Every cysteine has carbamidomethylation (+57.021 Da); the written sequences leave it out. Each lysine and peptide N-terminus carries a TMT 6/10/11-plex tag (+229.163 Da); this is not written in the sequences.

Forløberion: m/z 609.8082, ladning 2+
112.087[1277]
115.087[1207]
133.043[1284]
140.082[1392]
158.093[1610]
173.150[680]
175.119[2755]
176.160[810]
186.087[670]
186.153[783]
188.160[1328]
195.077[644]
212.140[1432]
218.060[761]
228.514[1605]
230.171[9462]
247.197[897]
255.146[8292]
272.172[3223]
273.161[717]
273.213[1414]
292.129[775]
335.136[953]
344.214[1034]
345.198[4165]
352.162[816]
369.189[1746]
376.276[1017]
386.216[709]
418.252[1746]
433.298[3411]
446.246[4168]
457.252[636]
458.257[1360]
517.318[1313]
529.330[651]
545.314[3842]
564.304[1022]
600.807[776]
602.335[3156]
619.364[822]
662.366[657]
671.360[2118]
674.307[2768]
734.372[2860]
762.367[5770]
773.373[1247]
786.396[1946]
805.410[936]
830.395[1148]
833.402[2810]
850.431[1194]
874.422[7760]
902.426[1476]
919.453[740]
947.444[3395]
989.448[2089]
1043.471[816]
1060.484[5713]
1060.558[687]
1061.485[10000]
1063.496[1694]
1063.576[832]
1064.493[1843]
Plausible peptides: {"DTVGCANPR": 0.99}
Mods: only the fixed ones
Formula: C46[13C]4H84N15[15N]O17S
Calculated mass: 1217.6026 Da
Precursor mass error: -0.6 ppm
Matched intensity: 58%
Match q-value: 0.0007
Peptide ends: one end was not made by the enzyme
Order taken from the database: none
Labelled peaks: y1 175.119; y2 272.172; y3 386.216; y4 457.252; y6 674.307; y7 773.373; y8 874.422; b1 345.198; b2 446.246; b3 545.314; b4 602.335; b5 762.367; b6 833.402; b7 947.444; y1-NH3 158.093; y2-NH3 255.146; y3-NH3 369.189; a2 418.252; a3 517.318; a5 734.372; a6 805.410; a7 919.453; prec-H2O 2+ 600.807; internal AN 186.087; internal GC 218.060; imm(R-NH3) 112.087; imm(C(cam)) 133.043; tag ion 230.171

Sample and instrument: The sample under study is from Saccharomyces cerevisiae. Digestion protease: trypsin. Mass spectrometer: Q Exactive.